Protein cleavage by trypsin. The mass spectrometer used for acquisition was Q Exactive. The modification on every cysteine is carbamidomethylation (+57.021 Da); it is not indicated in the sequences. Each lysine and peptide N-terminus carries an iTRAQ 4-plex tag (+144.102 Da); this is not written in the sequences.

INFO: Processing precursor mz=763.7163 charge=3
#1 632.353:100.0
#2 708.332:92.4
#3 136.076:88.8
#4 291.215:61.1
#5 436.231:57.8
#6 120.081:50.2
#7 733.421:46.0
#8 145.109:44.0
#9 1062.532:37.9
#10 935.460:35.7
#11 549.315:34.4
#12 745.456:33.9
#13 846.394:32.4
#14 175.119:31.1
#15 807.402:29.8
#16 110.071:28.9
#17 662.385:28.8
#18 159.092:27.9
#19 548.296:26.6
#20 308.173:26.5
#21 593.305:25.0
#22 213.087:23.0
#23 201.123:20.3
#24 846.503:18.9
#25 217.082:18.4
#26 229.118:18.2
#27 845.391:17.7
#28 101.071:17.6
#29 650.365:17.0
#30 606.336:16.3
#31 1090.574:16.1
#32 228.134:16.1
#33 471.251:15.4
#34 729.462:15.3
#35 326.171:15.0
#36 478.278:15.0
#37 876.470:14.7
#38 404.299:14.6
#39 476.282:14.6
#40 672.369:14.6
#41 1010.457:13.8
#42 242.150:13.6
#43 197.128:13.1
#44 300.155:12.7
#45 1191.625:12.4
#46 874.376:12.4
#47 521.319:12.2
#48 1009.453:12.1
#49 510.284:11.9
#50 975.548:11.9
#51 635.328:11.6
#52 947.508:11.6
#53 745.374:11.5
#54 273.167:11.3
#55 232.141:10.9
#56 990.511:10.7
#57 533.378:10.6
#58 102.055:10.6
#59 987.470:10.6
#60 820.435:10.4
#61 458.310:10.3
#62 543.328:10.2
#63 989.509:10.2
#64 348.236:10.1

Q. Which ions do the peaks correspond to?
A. 175.12 is y1 +R; 476.28 is y4 +LTS; 662.39 is y6 +SV; 733.42 is y7 +A; 846.50 is y8 +I; 975.55 is y9 +E; 1090.57 is y10 +D; 1191.63 is y11 +T; 308.17 is b1 +Y; 478.28 is b3 +AV; 593.31 is b4 +D; 708.33 is b5 +D; 807.40 is b6 +V; 935.46 is b7 +Q; 101.07 is Q immonium; 102.06 is E immonium; 136.08 is Y immonium; 145.11 is cleaved tag

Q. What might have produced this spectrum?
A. YAVDDVQYTDEIASVLTSR, probability 0.99